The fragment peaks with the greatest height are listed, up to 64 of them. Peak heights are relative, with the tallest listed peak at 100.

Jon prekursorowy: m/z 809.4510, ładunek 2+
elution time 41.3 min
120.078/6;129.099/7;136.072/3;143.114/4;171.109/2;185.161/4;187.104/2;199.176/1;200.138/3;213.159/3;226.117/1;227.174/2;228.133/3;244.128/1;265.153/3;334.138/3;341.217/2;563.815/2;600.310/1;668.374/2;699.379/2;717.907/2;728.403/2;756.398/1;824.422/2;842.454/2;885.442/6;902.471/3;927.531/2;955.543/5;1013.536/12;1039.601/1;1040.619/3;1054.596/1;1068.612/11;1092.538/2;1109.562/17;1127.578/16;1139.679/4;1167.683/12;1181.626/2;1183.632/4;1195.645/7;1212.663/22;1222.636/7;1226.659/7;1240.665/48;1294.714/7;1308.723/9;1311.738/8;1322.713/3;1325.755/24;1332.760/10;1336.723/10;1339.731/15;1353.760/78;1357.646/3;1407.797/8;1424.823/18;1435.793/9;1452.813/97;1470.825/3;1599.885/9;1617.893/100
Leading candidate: GLDKREGEKNILVF
Reliability: 0.99
Modifications: none; Calculated monoisotopic mass: 1616.8886 Da; Precursor mass error: -0.7 ppm; Share of listed intensity explained: 58%; Backbone bonds with an ion: 9 of 13; Organism: Mus musculus
Identified fragments:
200.138 → internal NI-CO
213.159 → internal LV
227.174 → internal IL
228.133 → internal NI
244.128 → internal DK
265.153 → y2
341.217 → internal NIL
668.374 → b12-H2O++
699.379 → b6
717.907 → b13-H2O++
728.403 → a7
756.398 → b7
885.442 → b8
1013.536 → b9
1109.562 → b10-H2O
1127.578 → b10
1212.663 → a11
1240.665 → b11
1332.760 → y11
1336.723 → b12-NH3
1424.823 → a13
1435.793 → b13-NH3
1452.813 → b13
1617.893 → prec

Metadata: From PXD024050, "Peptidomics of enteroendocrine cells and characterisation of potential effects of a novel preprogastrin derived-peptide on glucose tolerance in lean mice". Sample organism: Mus musculus. Protease digestion: not performed. Acquisition was done on Q Exactive.